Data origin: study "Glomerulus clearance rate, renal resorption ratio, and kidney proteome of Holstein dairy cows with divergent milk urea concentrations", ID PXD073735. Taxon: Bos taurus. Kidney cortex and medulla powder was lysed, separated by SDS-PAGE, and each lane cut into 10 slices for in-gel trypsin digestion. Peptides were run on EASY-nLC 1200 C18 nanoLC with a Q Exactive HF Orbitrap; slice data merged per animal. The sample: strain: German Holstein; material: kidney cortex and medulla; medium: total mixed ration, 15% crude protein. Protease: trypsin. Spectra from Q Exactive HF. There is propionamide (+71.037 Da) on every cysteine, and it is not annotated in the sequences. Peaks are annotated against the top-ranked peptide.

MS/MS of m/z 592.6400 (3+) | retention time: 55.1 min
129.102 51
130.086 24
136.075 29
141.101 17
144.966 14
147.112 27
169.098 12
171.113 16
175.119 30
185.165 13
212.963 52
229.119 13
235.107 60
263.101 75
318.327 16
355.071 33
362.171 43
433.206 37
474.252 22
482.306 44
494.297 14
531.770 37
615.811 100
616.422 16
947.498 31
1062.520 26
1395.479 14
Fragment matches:
ion	m/z
y1 +R	175.12
y4 +PPI	482.31
y9	947.50
y9++	474.25
y10 +D	1062.52
y10++	531.77
y12++ +PA	615.81
b2 +DF	263.10
b3 +V	362.17
b4 +A	433.21
a2	235.11
int PA-CO	141.10
int PA	169.10
int VA	171.11
Suggested sequence: DFVALPADGPSSHPPIR (0.99)
Modified residues: none
Calculated monoisotopic mass: 1774.9002 Da
Error: -1.2 ppm
Explained intensity: 64%
Backbone bonds with an ion: 8 of 16
Neutral mass: 1774.898 Da